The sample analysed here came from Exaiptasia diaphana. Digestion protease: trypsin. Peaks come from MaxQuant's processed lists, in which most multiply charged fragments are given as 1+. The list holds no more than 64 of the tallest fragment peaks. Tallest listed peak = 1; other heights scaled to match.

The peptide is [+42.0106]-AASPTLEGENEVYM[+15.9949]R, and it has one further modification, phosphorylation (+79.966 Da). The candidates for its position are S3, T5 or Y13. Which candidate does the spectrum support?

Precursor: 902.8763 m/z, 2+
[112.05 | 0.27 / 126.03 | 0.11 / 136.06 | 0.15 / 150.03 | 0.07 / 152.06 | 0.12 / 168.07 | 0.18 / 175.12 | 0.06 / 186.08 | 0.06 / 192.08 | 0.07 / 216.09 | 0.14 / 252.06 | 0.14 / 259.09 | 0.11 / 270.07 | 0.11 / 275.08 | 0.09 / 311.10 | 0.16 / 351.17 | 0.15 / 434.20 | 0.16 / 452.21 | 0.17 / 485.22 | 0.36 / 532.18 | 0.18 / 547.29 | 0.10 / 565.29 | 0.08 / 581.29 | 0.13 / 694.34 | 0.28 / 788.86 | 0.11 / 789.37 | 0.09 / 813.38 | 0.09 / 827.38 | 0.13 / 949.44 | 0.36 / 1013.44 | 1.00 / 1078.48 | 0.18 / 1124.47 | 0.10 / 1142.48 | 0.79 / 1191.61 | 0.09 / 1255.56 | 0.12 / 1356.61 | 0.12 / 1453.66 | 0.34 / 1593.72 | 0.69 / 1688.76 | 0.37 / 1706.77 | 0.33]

The site turns out to be S3: [+42.0106]-AAS[+79.9663]PTLEGENEVYM[+15.9949]R. y11 at 1356.61 and y12 at 1453.66 can be matched with the modification on S3, but not with it on T5. The modification must be on S3, not on Y13, to fit y3 at 485.22, y8 at 1013.44 and y9 at 1142.48.

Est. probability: 0.99
Marked peaks: [(175.12, "y1"), (351.17, "b4-H3PO4"), (452.21, "b5-H3PO4"), (485.22, "y3"), (532.18, "b5-H2O"), (565.29, "b6-H3PO4"), (694.34, "b7-H3PO4"), (827.38, "y6"), (949.44, "y8-CH4SO"), (1013.44, "y8"), (1078.48, "y9-CH4SO"), (1124.47, "y9-H2O"), (1142.48, "y9"), (1255.56, "y10"), (1356.61, "y11"), (1453.66, "y12"), (1593.72, "y14-H3PO4")]